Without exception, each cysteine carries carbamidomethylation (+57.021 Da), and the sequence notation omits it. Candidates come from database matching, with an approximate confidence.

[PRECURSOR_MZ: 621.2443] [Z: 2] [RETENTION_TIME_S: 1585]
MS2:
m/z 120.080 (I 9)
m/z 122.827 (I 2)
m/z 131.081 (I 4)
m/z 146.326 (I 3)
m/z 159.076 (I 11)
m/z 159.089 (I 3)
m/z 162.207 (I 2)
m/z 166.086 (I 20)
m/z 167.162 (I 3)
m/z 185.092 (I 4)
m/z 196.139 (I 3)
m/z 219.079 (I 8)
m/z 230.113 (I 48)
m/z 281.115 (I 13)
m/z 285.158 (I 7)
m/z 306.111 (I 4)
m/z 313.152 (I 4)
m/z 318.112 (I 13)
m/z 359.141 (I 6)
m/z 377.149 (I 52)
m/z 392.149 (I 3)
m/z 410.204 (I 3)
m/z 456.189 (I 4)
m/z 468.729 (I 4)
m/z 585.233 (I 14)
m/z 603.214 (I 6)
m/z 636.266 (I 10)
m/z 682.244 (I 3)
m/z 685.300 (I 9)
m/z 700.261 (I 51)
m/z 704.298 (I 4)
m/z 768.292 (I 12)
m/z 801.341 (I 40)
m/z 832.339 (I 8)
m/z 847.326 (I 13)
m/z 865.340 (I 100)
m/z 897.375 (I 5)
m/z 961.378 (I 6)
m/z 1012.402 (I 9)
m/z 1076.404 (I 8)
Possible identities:
- SAAM[+15.9949]PPGGM[+15.9949]EDF (high, 99%)
Molecular formula: C51H76N12O20S2 | Calculated mass: 1240.4740 Da | Precursor mass error: +0.0 ppm | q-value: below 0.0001 | Organism: Ferrimicrobium acidiphilum | Observed mass: 1240.474 Da
Matched peaks:
imm(F): 120.080
a2: 131.081
b2: 159.076
y1: 166.086
internal-AM[+15.9949]: 219.079
b3: 230.113
y2: 281.115
b4-CH4SO: 313.152
b4-H2O: 359.141
b4: 377.149
y3-H2O: 392.149
b5-CH4SO: 410.204
b5-H2O: 456.189
internal-PPGGM[+15.9949]E: 585.233
b8: 685.300
y7: 768.292
y8-CH4SO: 801.341
b9: 832.339
y8-H2O: 847.326
y8: 865.340
b10-CH4SO: 897.375
b10: 961.378
b11-CH4SO: 1012.402
b11: 1076.404

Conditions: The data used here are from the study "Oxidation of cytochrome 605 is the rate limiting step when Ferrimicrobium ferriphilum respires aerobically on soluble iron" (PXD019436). Biological source: Ferrimicrobium acidiphilum DSM 19497. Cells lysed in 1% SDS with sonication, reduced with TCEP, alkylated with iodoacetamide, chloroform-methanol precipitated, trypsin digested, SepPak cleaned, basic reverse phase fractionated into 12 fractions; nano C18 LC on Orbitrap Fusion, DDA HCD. Recorded for this sample: strain: DSM 19497; material: cells. The protein sample was treated with trypsin for digestion. Note that the data were acquired on Orbitrap Fusion with HCD fragmentation.